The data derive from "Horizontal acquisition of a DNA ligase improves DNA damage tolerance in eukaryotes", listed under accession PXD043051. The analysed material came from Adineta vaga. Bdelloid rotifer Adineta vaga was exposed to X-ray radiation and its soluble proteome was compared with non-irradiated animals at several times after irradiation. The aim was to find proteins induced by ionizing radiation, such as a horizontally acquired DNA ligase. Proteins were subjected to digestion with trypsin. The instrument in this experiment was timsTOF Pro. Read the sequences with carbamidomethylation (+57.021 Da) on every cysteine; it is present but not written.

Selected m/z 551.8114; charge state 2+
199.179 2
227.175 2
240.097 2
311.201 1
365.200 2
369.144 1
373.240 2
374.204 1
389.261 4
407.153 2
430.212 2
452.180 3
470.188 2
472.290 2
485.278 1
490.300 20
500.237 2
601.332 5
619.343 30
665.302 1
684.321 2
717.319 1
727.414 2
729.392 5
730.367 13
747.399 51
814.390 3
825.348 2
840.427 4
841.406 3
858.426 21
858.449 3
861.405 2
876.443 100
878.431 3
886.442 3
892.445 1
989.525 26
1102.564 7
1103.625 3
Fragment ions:
* 199.18 = a2
* 227.18 = b2
* 365.20 = y6-H2O^2
* 374.20 = y6^2
* 430.21 = y7-NH3^2
* 472.29 = y4-H2O
* 490.30 = y4
* 500.24 = internal-LEQE
* 601.33 = y5-H2O
* 619.34 = y5
* 729.39 = y6-H2O
* 730.37 = y6-NH3
* 747.40 = y6
* 858.43 = y7-H2O
* 876.44 = y7
* 989.53 = y8
Top candidate: LLEQETLTR
Estimated probability: 99%
Modifications: none
Matched intensity: 83%
Backbone bonds with an ion: 5 of 8
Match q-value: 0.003
Precursor neutral mass: 1101.608 Da
Residues the ladder does not order: T6-R9